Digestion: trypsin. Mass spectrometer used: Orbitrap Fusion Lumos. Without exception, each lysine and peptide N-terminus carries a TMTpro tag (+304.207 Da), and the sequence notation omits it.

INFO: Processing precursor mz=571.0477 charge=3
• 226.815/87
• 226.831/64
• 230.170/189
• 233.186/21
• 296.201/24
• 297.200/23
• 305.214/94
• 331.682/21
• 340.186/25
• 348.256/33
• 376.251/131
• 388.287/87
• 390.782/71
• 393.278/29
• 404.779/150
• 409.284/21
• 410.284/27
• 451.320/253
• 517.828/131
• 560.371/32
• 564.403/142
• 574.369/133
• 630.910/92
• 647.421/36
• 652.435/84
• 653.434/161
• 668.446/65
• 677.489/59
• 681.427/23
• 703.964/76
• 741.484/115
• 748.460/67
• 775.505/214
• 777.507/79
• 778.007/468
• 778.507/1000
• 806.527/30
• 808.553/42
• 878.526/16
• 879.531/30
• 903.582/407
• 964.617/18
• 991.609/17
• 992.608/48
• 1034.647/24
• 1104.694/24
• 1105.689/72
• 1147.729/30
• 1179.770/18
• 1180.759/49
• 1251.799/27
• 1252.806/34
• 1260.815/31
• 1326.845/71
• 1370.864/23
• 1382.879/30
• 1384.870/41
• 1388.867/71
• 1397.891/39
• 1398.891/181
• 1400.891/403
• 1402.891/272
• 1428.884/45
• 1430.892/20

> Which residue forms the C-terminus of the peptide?
Lysine (K)

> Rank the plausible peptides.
{"AKPEIIK": 0.99}

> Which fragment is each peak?
cleaved tag (305.214); internal PEI (340.186); a1 (348.256); b1 (376.251); b2^2+ (404.779); y1 (451.320); b4^2+ (517.828); y2 (564.403); b5^2+ (574.369); b6^2+ (630.910); y6^2+ (668.446); y3 (677.489); y4 (806.527); b2 (808.553); y5 (903.582); b4 (1034.647); b5 (1147.729); b6 (1260.815)

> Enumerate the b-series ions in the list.
b1, b2, b4, b5 and b6.

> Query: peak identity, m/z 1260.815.
At m/z 1260.815: b6, corresponding to the first 6 residues (AKPEII), charge 1+.

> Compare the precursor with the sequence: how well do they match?
The calculated m/z is 571.0481, so the error is -0.7 ppm.

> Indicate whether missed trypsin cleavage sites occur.
No missed cleavages.